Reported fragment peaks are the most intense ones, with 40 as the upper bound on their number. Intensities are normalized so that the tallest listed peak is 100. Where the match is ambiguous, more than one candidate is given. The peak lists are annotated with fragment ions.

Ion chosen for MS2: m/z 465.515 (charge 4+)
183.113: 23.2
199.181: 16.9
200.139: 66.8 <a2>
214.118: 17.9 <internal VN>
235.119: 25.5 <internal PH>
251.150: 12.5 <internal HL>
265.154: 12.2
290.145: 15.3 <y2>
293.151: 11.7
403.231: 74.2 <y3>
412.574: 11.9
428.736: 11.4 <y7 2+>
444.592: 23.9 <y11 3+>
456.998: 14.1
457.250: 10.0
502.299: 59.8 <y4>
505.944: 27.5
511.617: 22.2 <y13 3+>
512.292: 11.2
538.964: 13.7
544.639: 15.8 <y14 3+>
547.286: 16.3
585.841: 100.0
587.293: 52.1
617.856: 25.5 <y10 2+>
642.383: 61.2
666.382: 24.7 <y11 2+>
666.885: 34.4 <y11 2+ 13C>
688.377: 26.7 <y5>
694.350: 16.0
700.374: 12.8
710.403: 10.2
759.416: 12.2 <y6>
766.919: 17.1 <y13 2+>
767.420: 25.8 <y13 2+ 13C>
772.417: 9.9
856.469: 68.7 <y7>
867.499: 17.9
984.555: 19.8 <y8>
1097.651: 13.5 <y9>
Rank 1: NLVNSPHLKPAWVLDR
Estimated probability: 99%
Share of listed intensity explained: 58%
Bond coverage: 12 of 15
Protein: Glycogen debranching enzyme (AGL, P35573)
Protein positions: 237-252
Protein's organism: Homo sapiens
Observed mass: 1858.031 Da
Residues the ladder does not order: N1-L2, N4-S5, D15-R16

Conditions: Source species: Homo sapiens. Conditions of this sample: run type: fraction series; material: cell lysate tryptic digest; method: 2D SCX-RP UHPLC-MS/MS, short gradients; fraction: SCX 500 mM salt step. Dissociation method: HCD.